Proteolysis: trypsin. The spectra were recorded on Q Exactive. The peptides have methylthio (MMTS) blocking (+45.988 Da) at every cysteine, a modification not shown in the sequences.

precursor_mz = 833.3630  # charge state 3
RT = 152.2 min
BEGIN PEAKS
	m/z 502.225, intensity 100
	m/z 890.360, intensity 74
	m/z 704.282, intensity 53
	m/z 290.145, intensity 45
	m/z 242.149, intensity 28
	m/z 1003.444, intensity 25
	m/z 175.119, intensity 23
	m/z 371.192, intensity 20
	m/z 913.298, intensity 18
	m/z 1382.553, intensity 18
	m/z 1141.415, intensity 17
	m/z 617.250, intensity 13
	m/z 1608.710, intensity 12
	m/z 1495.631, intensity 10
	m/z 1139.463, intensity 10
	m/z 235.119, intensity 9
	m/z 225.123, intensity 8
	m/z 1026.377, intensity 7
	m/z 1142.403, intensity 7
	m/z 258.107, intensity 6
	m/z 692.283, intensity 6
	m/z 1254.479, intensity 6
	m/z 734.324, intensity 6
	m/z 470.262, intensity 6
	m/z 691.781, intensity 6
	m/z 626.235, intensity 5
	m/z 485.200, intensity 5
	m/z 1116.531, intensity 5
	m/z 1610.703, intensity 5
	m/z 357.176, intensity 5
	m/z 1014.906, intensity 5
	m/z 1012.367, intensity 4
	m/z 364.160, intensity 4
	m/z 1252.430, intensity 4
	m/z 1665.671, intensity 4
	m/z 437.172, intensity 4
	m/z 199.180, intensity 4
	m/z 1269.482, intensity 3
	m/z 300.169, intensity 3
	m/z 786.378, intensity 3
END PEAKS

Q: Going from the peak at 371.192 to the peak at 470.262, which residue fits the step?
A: The gap comes to 99.070. The residue that fits is valine (V), residue mass 99.068.

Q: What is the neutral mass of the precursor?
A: Neutral mass: 2497.067 Da; formula: (m/z − 1.00728) × 3.

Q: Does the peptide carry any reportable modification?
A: No modification to report.

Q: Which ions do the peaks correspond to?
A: 175.119 (y1 +R) | 290.145 (y2 +D) | 502.225 (y4 +PD) | 617.250 (y5 +D) | 704.282 (y6 +S) | 890.360 (y7 +W) | 1003.444 (y8 +L) | 1116.531 (y9 +L) | 1665.671 (y14) | 1014.906 (y17^2 +PHE) | 242.149 (b2 +IQ) | 371.192 (b3 +E) | 470.262 (b4 +V) | 1382.553 (b12) | 691.781 (b12^2) | 1495.631 (b13 +L) | 1608.710 (b14 +L) | 485.200 (y4-NH3) | 437.172 (y7-NH3^2) | 225.123 (b2-NH3) | 235.119 (int(PH)) | 258.107 (int(QE)) | 300.169 (int(LW)) | 357.176 (int(QEV)) | 364.160 (int(PHE)) | 692.283 (b12^2 M+1)

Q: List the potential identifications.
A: IQEVPHEGPMCDLLWSDPDDR
Posterior probability: 99%
Other possibilities: none